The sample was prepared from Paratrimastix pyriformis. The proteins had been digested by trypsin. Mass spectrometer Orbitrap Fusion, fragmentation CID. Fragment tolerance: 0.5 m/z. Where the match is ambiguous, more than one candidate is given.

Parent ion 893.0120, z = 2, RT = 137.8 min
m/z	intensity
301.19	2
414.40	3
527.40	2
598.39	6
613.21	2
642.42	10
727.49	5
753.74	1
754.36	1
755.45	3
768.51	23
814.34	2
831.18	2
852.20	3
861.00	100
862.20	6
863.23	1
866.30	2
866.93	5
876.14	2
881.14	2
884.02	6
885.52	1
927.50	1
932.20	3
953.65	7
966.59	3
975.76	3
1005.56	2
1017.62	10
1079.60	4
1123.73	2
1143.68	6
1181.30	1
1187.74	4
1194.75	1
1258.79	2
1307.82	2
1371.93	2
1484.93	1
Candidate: (tmt)-ALLDIM(ox)DGLPVNIR (tentative); or (tmt)-AILDIM(ox)DGLPVNIR (tentative)
The sequence fits with Ile and with Leu.
Assignments (top candidate): 598.39 = y5, 768.51 = y7, 1143.68 = y10, 1258.79 = y11, 414.40 = b2, 527.40 = b3, 642.42 = b4, 755.45 = b5, 1017.62 = b7, 1187.74 = b9, 727.49 = a5, 884.02 = prec-H2O^2+